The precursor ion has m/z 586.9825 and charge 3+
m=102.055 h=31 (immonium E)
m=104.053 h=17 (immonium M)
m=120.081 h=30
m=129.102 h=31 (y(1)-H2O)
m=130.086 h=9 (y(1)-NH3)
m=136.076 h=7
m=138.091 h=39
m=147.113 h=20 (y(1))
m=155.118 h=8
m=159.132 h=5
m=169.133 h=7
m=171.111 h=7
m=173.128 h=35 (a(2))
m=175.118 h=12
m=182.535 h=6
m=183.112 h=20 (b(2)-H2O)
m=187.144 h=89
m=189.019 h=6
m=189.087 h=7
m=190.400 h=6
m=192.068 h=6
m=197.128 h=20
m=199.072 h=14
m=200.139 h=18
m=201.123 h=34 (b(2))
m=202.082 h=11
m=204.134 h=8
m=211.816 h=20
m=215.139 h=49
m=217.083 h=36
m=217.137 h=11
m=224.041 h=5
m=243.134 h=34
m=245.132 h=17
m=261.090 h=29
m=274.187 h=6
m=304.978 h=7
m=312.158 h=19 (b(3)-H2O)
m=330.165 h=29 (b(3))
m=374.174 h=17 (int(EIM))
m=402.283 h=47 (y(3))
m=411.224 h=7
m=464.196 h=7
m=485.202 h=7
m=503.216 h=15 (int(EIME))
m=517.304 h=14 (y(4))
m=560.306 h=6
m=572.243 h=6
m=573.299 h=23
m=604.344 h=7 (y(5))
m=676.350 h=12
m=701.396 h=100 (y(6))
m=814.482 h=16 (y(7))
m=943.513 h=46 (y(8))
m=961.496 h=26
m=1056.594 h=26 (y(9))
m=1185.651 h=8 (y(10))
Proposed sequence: ISEIMEIELPSDVRK (99%)
Mods: none; Bonds covered: 11 of 14; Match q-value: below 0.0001; Protein's organism: Bacillus subtilis; Precursor neutral mass: 1757.926 Da

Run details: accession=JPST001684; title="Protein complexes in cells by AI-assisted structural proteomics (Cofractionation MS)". The sample is from Bacillus subtilis subsp. subtilis str. 168. Conditions of this sample: strain: 168. The protease here was trypsin. These spectra were measured on Q Exactive.